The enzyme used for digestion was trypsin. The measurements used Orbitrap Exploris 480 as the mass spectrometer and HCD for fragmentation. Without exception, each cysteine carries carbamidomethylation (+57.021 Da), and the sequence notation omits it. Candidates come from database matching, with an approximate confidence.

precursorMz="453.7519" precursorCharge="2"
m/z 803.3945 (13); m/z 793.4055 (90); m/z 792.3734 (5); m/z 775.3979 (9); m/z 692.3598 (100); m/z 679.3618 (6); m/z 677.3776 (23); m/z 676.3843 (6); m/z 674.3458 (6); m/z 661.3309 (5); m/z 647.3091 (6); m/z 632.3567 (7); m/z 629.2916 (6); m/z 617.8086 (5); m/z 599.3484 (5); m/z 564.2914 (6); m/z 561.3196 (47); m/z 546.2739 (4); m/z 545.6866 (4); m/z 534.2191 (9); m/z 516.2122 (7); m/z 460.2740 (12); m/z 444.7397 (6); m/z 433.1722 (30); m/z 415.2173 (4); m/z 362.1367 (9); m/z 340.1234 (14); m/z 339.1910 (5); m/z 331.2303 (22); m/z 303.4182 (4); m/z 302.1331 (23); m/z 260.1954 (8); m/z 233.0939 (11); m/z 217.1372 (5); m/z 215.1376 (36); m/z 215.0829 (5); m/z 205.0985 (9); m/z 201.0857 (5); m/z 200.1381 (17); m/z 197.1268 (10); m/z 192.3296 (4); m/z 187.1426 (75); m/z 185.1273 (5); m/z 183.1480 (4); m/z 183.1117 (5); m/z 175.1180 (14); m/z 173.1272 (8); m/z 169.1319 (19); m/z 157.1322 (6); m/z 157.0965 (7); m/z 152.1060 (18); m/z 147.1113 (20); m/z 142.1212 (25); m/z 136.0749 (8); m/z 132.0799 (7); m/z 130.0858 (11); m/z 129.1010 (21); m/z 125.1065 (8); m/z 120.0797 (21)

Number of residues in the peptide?
8 residues long.

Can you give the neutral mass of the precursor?
Taking the proton mass 1.00728 off the m/z and then multiplying by 2 gives 905.489 Da.

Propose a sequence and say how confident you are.
LTMTEAIK - 0.99

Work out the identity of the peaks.
129.1010: y1-H2O, 130.0858: y1-NH3, 147.1113: y1, 157.1322: int(AI-CO), 185.1273: int(AI), 187.1426: a2, 197.1268: b2-H2O, 201.0857: int(EA), 205.0985: int(TM-CO), 215.0829: int(TM-H2O), 215.1376: b2, 233.0939: int(TM), 260.1954: y2, 302.1331: int(TEA), 331.2303: y3, 362.1367: int(MTE), 415.2173: int(TEAI), 433.1722: int(MTEA), 444.7397: precursor-H2O++, 460.2740: y4, 561.3196: y5, 629.2916: b6-H2O, 647.3091: b6, 674.3458: y6-H2O, 692.3598: y6, 775.3979: y7-H2O, 793.4055: y7